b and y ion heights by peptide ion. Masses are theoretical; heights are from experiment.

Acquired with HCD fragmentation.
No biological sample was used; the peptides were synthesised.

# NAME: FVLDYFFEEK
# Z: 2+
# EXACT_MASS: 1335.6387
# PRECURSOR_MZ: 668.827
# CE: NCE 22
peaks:
147.113:0.01 = y1
247.144:0.47 = b2
276.155:0.02 = y2
360.228:0.06 = b3
475.255:0.05 = b4
545.758:0.08 = y8++
552.266:0.05 = y4
595.292:0.01 = y9++
638.318:0.02 = b5
699.335:0.10 = y5
862.398:0.11 = y6
977.425:0.28 = y7
1090.509:1.00 = y8
1189.578:0.02 = y9
$$$$

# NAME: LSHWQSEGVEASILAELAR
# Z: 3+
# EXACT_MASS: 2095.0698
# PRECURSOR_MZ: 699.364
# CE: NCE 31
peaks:
175.119:0.13 = y1
201.123:0.07 = b2
246.156:0.10 = y2
336.706:0.01 = y6++
338.182:0.06 = b3
359.240:0.12 = y3
463.212:0.06 = b8++
488.283:0.30 = y4
512.746:0.08 = b9++
524.262:0.06 = b4
559.320:0.87 = y5
577.267:0.17 = b10++
612.786:0.07 = b11++
652.320:0.12 = b5
656.302:0.05 = b12++
672.404:1.00 = y6
739.352:0.05 = b6
785.488:0.24 = y7
868.395:0.09 = b7
872.520:0.36 = y8
925.416:0.25 = b8
943.557:0.21 = y9
1024.485:0.26 = b9
1072.600:0.13 = y10
1153.527:0.10 = b10
1224.564:0.04 = b11
1311.596:0.07 = b12
1424.680:0.02 = b13
$$$$

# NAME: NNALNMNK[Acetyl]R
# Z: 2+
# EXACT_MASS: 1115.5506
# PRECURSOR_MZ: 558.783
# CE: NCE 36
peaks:
175.119:0.44 = y1
229.093:0.71 = b2
300.130:0.33 = b3
345.224:0.36 = y2
459.267:0.23 = y3
590.308:0.40 = y4
704.351:1.00 = y5
817.435:0.77 = y6
888.472:0.49 = y7
1002.515:0.07 = y8
$$$$

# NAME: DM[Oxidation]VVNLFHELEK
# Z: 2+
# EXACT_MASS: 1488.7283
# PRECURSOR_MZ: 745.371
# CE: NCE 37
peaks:
147.113:0.07 = y1
263.070:1.00 = b2
276.155:0.05 = y2
362.138:0.29 = b3
389.239:0.07 = y3
461.206:0.03 = b4
515.272:0.01 = y8++
518.282:0.10 = y4
655.341:0.18 = y5
688.333:0.02 = b6
802.409:0.10 = y6
915.493:0.05 = y7
1029.536:0.12 = y8
1128.605:0.09 = y9
1227.673:0.04 = y10
$$$$

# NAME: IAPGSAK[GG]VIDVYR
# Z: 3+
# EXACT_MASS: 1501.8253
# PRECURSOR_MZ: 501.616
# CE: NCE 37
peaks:
175.119:0.22 = y1
185.128:0.24 = b2
333.184:0.01 = y5++
338.182:0.18 = y2
437.251:0.67 = y3
503.788:0.04 = y7++
539.306:0.03 = y8++
552.278:1.00 = y4
582.822:0.02 = y9++
583.332:0.02 = b11++
611.333:0.02 = y10++
659.859:0.16 = y11++
665.362:0.72 = y5
764.430:0.43 = y6
1006.568:0.10 = y7
1077.605:0.06 = y8
1164.637:0.06 = y9
1165.658:0.04 = b11
1221.659:0.11 = y10
$$$$